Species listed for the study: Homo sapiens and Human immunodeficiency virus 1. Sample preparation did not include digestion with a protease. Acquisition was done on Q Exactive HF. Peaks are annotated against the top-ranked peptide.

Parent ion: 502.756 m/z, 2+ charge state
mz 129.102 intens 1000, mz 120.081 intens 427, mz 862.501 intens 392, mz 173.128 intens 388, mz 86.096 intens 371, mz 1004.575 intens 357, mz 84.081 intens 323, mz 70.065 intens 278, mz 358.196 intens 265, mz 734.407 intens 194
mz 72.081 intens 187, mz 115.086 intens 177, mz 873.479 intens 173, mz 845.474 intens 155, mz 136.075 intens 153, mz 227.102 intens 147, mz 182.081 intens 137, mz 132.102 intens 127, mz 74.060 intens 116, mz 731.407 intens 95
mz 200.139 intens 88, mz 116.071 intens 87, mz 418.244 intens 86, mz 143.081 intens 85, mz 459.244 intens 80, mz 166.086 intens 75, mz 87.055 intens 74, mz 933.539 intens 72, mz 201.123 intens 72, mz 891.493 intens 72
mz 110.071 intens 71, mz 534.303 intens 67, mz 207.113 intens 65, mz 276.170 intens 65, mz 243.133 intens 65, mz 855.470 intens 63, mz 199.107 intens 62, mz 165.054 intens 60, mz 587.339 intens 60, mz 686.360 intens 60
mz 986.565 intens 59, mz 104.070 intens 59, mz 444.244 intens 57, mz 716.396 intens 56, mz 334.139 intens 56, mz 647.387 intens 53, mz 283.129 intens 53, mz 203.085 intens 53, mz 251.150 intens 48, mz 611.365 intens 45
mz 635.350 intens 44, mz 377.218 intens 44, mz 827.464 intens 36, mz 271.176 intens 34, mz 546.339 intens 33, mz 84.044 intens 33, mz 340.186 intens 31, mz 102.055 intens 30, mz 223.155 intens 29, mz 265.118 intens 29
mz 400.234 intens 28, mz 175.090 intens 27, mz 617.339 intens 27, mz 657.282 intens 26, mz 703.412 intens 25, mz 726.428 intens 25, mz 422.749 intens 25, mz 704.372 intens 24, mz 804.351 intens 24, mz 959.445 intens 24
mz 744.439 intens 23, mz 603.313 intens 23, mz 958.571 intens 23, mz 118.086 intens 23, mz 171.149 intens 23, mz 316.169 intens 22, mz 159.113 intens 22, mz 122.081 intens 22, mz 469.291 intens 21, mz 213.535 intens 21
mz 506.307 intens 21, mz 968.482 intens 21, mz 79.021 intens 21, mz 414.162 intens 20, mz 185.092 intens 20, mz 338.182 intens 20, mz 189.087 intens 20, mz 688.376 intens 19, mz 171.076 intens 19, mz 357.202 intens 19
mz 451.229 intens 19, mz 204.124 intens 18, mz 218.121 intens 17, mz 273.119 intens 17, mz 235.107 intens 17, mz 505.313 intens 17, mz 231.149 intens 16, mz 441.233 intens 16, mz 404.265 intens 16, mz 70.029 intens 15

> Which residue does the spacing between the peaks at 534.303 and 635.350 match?
The spacing of 101.047 matches threonine (T), whose residue mass is 101.048.

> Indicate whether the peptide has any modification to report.
No, none.

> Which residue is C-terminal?
Y, that is, tyrosine.

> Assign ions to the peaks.
y1 = 182.081, y2 = 283.129, b2 = 251.150, b3 = 338.182, b4 2+ = 218.121, b5 = 534.303, b6 = 635.350, y2-H2O = 265.118, b6-H2O = 617.339, b7-H2O = 704.372, a2 = 223.155, a5 = 506.307, imm(P) = 70.065, imm(V) = 72.081, imm(T) = 74.060, imm(L/I) = 86.096, imm(H) = 110.071, imm(Y) = 136.075

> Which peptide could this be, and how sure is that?
HISPVTSTY
Match probability: 0.99
Also possible: n/a
Further peaks fit a co-eluting peptide: AAKFKTPEL, 2+, precursor 502.79. Ions: y1 = 132.102, b2 = 143.081, b3 = 271.176, y3 = 358.196, b4 = 418.244, y4 = 459.244, b5 = 546.339, y5 = 587.339, b6 = 647.387, y6 = 734.407, b7 = 744.439, y7 = 862.501, b8 = 873.479, y8 = 933.539